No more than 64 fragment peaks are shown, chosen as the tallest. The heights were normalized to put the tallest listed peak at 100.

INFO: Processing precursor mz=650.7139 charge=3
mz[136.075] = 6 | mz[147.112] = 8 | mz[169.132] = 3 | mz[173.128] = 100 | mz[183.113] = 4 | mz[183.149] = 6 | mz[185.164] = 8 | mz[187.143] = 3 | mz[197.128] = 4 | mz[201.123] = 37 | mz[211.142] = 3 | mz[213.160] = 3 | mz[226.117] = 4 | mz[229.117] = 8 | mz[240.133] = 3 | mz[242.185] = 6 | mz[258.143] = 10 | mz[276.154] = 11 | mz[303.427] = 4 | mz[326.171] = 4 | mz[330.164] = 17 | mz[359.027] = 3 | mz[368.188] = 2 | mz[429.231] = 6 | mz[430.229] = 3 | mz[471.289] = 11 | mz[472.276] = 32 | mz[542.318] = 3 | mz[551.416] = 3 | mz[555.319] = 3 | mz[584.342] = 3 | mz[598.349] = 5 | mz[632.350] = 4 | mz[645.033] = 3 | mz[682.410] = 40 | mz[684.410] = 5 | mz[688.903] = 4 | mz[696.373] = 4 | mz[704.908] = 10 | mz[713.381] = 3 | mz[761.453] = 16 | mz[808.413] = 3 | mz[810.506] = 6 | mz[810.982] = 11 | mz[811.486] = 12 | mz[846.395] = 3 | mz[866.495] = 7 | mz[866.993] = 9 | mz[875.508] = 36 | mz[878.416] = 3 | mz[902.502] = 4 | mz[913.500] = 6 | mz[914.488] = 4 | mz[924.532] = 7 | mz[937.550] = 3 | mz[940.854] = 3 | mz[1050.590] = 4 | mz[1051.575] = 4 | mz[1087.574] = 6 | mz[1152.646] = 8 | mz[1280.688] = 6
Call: TVEVLKQDLNKPLPVEK (near certain, 99%)
Modifications: none | Molecular formula: C88H152N22O27 | Monoisotopic mass: 1949.1197 Da | Precursor mass error: +0.1 ppm | Backbone bonds with an ion: 11 of 16 | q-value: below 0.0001 | Protein: ATP synthase subunit alpha (atpA, A0ABM5M297) | Location: 416-432
Fragment ions: y1 (147.11) | internal-PV-CO (169.13) | a2 (173.13) | b2-H2O (183.11) | internal-PL-CO (183.15) | internal-VL-CO (185.16) | internal-PV (197.13) | b2 (201.12) | internal-PL (211.14) | internal-VL (213.16) | internal-VE (229.12) | internal-LK (242.19) | y2-H2O (258.14) | y2 (276.15) | internal-PVE (326.17) | b3 (330.16) | b4 (429.23) | y4 (472.28) | b5 (542.32) | y11-NH3++ (632.35) | precursor-NH3+++ (645.03) | y6 (682.41) | y12++ (704.91) | y13++ (761.45) | y7 (810.51) | y14++ (810.98) | y14++ iso1 (811.49) | y15-H2O++ (866.50) | y15-NH3++ (866.99) | y15++ (875.51) | b16++ (902.50) | b8 (913.50) | y10 (1152.65)

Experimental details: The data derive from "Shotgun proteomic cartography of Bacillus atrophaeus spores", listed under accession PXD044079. Sample source (organism): Bacillus atrophaeus ATCC 9372. Conditions of this sample: strain: ATCC 9372; material: spores; extract: SDS-PAGE single band, trypsin digest. Digestion protease: trypsin. MS instrument: Q Exactive HF.